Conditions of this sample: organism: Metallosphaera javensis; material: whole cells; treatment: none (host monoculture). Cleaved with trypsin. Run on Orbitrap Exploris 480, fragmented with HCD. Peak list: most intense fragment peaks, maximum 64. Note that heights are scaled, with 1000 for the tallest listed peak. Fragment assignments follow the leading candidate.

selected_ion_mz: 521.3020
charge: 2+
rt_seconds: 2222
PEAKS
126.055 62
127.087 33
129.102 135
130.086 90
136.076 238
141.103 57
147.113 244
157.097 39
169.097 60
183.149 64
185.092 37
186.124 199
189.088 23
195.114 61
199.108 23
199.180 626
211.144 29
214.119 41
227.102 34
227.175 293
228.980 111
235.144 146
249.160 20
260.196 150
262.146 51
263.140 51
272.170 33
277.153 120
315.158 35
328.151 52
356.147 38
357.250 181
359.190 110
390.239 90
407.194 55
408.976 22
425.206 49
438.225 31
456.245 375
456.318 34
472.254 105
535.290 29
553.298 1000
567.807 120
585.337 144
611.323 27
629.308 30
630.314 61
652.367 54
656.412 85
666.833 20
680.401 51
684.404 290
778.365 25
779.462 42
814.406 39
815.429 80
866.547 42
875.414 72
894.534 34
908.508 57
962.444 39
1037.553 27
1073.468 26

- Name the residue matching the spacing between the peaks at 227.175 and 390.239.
  The residue mass of tyrosine (Y) is 163.063, which matches the gap of 163.064.

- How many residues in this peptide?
  9 residues long.

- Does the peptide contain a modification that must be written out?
  No.

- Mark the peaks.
  y1 (147.11); y3 (359.19); y4 (456.25); y5 (553.30); y5^2 (277.15); y6 (652.37); y7 (815.43); b2 (227.18); b3 (390.24); y1-18 (129.10); y1-17 (130.09); y5-18 (535.29); a2 (199.18); internal-PP (195.11); internal-YV-28 (235.14); internal-YV (263.14); internal-PPPD (407.19); Y immonium (136.08)

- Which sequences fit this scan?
  LIYVPPPDK (prob. 0.90); or IIYVPPPDK (prob. 0.10)

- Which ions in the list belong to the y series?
  y1, y3, y4, y5, y6 and y7.

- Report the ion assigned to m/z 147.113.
  The peak at m/z 147.113 is assigned to y1, which represents the last residue (K), charge 1+.

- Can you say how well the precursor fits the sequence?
  The calculated m/z equals 521.3026; accordingly, the error equals -1.1 ppm.